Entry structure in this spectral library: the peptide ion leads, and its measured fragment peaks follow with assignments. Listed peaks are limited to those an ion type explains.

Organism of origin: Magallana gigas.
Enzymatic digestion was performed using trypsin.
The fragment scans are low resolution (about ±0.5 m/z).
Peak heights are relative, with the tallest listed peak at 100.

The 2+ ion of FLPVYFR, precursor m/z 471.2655
233.2[17] "a2",
261.2[21] "b2",
341.4[100] "y5²⁺",
457.2[1] "b4",
485.2[2] "y3",
681.4[63] "y5",
682.4[20] "y5 isotope"
P(correct): 98%

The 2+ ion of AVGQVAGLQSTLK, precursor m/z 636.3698
455.3[17] "b5",
526.4[19] "b6",
576.3[14] "y5",
583.5[59] "b7",
601.0[13] "y12²⁺",
627.6[100] "precursor-H2O²⁺",
696.4[25] "b8",
746.5[48] "y7",
747.6[12] "y7 isotope",
817.5[55] "y8",
818.5[16] "y8 isotope",
916.5[19] "y9"
P(correct): 99%